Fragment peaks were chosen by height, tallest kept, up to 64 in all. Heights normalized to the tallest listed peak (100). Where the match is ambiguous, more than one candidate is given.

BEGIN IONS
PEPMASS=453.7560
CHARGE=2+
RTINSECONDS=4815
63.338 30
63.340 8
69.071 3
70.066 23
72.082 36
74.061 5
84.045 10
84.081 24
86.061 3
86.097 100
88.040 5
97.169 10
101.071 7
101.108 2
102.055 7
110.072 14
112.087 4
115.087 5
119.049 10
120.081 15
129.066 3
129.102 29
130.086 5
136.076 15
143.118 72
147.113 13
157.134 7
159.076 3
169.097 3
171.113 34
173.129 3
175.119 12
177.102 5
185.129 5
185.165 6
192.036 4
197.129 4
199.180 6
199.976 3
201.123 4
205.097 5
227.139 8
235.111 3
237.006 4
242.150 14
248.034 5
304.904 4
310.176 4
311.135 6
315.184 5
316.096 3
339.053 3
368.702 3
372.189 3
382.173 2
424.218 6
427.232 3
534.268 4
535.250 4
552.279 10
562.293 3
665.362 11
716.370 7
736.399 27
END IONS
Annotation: immonium Q-NH3 = 84.045, immonium K-NH3 = 84.081, immonium L/I = 86.097, immonium Q = 101.071, immonium K = 101.108, y1-H2O = 129.102, y1-NH3 = 130.086, immonium Y = 136.076, a2 = 143.118, y1 = 147.113, internal-LA-CO = 157.134, b2 = 171.113, internal-LA = 185.129, b3 = 242.150, y2 = 310.176, y6^2+ = 368.702, y3 = 424.218, internal-ALQN = 427.232, y4-H2O = 534.268, y4-NH3 = 535.250, y4 = 552.279, y5 = 665.362, y6 = 736.399
Match: GLALQNYK
Posterior probability: 99%
Alternative assignments: none
Molecular formula: C41H67N11O12
Error: +0.4 ppm
Matched intensity: 58%
Cleavages seen: 6 of 7
Protein: PH and SEC7 domain-containing protein (Efa6, E1JIT7)
Taxon: Drosophila melanogaster
Precursor neutral mass: 905.497 Da
Order not shown by the fragments: G1-L2

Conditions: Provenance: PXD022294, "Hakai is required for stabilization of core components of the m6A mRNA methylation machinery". Taxon: Drosophila melanogaster. Sample conditions: strain: S2R+; material: cells; genotype: control knockdown (lacZ dsRNA). Protein digestion was performed with trypsin. Recorded with HCD fragmentation (instrument: Q Exactive Plus).